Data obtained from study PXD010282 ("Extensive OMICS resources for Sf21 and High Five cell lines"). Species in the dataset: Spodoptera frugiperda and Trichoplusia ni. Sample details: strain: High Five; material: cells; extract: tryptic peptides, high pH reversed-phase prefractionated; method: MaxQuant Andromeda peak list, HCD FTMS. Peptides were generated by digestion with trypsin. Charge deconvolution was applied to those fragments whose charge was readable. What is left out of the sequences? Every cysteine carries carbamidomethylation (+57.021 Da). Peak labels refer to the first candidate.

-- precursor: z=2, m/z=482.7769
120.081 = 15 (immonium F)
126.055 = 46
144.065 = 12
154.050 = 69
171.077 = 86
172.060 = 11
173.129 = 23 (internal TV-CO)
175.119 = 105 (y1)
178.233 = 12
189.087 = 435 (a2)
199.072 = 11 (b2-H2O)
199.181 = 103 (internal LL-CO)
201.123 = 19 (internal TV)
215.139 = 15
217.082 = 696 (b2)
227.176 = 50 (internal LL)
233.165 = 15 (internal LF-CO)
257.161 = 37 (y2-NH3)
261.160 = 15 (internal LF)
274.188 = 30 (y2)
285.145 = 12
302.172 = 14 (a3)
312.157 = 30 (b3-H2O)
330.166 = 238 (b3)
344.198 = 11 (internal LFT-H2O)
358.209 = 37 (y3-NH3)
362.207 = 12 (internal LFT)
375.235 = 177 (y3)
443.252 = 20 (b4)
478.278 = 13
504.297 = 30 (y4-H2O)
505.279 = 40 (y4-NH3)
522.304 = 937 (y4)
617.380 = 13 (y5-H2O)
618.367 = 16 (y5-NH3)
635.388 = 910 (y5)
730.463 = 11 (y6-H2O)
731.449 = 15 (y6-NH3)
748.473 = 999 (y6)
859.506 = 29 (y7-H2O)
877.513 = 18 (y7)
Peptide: SELLFTVR
Confidence: very high
Modified residues: none; Precursor error: +0.3 ppm; Matched intensity: 95%; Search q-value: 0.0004